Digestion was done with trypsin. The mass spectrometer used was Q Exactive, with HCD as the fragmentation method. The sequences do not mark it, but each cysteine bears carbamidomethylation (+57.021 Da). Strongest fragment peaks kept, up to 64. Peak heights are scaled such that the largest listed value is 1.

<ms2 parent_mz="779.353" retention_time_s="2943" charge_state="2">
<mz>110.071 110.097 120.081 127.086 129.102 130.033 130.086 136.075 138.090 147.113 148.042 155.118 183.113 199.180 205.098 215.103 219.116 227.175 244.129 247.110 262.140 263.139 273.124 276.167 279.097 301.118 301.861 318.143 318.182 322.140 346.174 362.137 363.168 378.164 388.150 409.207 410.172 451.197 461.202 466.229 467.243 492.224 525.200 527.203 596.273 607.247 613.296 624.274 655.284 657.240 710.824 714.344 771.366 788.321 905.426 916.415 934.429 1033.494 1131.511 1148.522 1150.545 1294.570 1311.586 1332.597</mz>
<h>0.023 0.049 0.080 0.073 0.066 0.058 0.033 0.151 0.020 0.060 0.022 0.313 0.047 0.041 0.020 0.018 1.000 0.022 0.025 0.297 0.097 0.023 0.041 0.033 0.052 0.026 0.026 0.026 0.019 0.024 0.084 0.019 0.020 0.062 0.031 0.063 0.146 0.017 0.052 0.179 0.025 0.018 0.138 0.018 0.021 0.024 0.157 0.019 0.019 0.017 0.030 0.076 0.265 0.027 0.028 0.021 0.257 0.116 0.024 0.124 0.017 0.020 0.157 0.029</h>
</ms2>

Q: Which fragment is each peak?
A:
120.081: imm F
129.102: y1-H2O+
130.086: y1-NH3+
136.075: imm Y
147.113: y1+
183.113: b2-CH4SO+
205.098: internal-FG
215.103: internal-DV
219.116: a2+
244.129: y2-H2O+
247.110: b2+
262.140: y2+
263.139: internal-VY
279.097: internal-YD
322.140: internal-YGT
346.174: b3-CH4SO+
363.168: internal-GTFG
378.164: internal-VYD
409.207: y3+
410.172: b3+
461.202: b4-CH4SO+
466.229: y4+
525.200: b4+
596.273: y5-NH3+
613.296: y5+
624.274: b5+
714.344: y6+
771.366: y7+
916.415: y8-H2O+
934.429: y8+
1033.494: y9+
1148.522: y10+
1294.570: y11-NH3+
1311.586: y11+

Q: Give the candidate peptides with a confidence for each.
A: M[Oxidation]VYDVYGTFGFDK
Conf.: almost certain, 99%
Runners-up: nothing close

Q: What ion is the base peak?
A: That's a2+ at m/z 219.116, in other words the first 2 residues (MV), charge 1+, minus CO.